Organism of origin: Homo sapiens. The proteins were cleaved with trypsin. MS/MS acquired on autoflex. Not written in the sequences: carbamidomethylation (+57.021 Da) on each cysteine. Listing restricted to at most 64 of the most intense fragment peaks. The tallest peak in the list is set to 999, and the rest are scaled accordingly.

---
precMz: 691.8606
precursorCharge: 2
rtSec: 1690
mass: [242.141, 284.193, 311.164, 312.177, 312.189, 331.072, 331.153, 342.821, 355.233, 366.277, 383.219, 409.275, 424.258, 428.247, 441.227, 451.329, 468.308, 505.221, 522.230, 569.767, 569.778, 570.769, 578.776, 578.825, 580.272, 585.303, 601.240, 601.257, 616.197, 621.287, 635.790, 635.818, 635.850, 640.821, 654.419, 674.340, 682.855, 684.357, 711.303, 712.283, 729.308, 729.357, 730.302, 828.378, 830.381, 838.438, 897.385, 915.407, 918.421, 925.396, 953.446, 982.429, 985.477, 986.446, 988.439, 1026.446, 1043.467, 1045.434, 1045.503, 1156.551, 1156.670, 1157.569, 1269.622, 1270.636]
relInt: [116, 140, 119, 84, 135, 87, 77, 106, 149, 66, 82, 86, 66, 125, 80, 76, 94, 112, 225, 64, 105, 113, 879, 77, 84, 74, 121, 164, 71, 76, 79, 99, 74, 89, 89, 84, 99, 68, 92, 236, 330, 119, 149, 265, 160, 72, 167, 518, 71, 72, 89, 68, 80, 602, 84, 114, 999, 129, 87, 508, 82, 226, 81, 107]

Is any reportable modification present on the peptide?
None.

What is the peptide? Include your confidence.
LLLGASVQCEHR
Confidence: secure, 99%

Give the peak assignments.
312.177 [y2+], 601.257 [y4+], 729.308 [y5+], 828.378 [y6+], 915.407 [y7+], 986.446 [y8+], 1043.467 [y9+], 1156.551 [y10+], 578.776 [y10++], 1269.622 [y11+], 654.419 [b7+], 711.303 [y5-H2O+], 712.283 [y5-NH3+], 1026.446 [y9-NH3+], 569.778 [y10-H2O++], 682.855 [p-H2O++], 355.233 [internal LLGA], 1270.636 [y11+ 13C]

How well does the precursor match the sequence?
m/z calculated: 691.8641. Resulting error: -5.0 ppm.

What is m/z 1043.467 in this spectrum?
m/z 1043.467 corresponds to y9+, i.e. the last 9 residues (GASVQCEHR), charge 1+.

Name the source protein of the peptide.
Coiled-coil domain-containing protein 88B (CCDC88B, A6NC98), residues 142 to 153.

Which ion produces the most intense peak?
What appears at m/z 1043.467 is y9+, namely the last 9 residues (GASVQCEHR), charge 1+.